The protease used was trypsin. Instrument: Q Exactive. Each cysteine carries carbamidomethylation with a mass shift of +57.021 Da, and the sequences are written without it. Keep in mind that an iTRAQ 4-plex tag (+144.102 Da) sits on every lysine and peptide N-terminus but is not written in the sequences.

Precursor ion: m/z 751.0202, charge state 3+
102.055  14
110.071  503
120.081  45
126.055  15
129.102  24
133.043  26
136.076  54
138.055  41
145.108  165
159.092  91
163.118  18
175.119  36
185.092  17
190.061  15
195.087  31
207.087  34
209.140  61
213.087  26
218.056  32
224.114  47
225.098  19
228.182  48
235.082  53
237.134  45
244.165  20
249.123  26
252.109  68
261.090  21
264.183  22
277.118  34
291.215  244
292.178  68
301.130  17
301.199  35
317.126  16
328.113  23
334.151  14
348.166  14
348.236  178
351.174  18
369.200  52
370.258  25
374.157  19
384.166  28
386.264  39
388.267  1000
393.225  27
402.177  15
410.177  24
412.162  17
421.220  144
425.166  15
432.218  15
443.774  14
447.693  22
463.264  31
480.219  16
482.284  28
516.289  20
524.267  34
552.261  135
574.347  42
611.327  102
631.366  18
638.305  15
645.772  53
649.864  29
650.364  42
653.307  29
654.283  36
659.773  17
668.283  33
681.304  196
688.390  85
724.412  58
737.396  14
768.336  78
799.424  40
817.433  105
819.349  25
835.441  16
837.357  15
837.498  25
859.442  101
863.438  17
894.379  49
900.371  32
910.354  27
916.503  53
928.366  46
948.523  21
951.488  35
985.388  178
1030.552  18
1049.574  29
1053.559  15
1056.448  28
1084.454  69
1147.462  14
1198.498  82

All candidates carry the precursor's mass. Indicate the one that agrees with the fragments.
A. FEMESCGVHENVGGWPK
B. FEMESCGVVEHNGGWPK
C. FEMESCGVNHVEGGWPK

C: FEMESCGVNHVEGGWPK. Counting the matched b and y ions gives 14 for A, 13 for B and 18 for C.

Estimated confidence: 0.99
Labelled peaks: 102.055 = immonium E | 110.071 = immonium H | 120.081 = immonium F | 133.043 = immonium C(cam) | 145.108 = cleaved tag | 159.092 = immonium W | 209.140 = internal HV-CO | 224.114 = internal NH-CO | 237.134 = internal HV | 252.109 = internal NH | 261.090 = internal EM | 264.183 = a1 | 291.215 = y1 | 292.178 = b1 | 301.130 = internal GGW | 317.126 = internal CGV | 370.258 = y2-H2O | 388.267 = y2 | 393.225 = a2 | 421.220 = b2 | 480.219 = internal NHVE | 524.267 = a3 | 552.261 = b3 | 574.347 = y3 | 631.366 = y4 | 653.307 = a4 | 659.773 = b10-NH3++ | 668.283 = b10++ | 681.304 = b4 | 688.390 = y5 | 768.336 = b5 | 799.424 = y6-H2O | 817.433 = y6 | 900.371 = a6 | 910.354 = b6-H2O | 916.503 = y7 | 928.366 = b6 | 985.388 = b7 | 1053.559 = y8 | 1084.454 = b8 | 1198.498 = b9